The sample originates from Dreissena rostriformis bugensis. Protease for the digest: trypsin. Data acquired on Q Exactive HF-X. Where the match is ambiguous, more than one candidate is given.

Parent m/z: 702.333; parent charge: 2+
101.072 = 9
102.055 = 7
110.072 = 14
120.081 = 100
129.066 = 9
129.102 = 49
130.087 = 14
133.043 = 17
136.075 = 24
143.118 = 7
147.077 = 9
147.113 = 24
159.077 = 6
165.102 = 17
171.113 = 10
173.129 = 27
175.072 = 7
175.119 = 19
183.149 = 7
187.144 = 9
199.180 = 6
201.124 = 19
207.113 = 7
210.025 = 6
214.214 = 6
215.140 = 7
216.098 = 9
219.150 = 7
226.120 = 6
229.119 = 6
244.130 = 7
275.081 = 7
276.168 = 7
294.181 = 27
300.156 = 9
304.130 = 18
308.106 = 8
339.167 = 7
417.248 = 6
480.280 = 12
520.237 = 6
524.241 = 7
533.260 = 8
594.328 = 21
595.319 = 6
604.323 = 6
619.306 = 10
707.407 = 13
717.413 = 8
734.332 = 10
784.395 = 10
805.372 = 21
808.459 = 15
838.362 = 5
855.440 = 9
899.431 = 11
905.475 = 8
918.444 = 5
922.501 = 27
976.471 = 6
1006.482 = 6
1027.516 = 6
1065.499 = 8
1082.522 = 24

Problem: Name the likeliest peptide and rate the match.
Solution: SSFC[Carbamidomethyl]NTINSVFK
Estimated probability: 99%

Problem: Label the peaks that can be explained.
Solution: 147.113 y1, 294.181 y2, 480.280 y4, 594.328 y5, 707.407 y6, 808.459 y7, 922.501 y8, 1082.522 y9, 175.072 b2, 129.102 y1-H2O, 130.087 y1-NH3, 905.475 y8-NH3, 1065.499 y9-NH3, 533.260 y9-NH3 2+, 304.130 b3-H2O, 147.077 a2, 187.144 internal-TI-CO, 215.140 internal-TI, 216.098 internal-NT, 275.081 internal-C[Carbamidomethyl]N, 308.106 internal-FC[Carbamidomethyl], 120.081 imm F, 133.043 imm C(cam)

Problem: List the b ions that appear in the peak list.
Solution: b2.

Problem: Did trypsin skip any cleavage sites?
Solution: None were missed.

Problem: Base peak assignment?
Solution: The signal at m/z 120.081 is annotated imm F: the immonium ion of phenylalanine.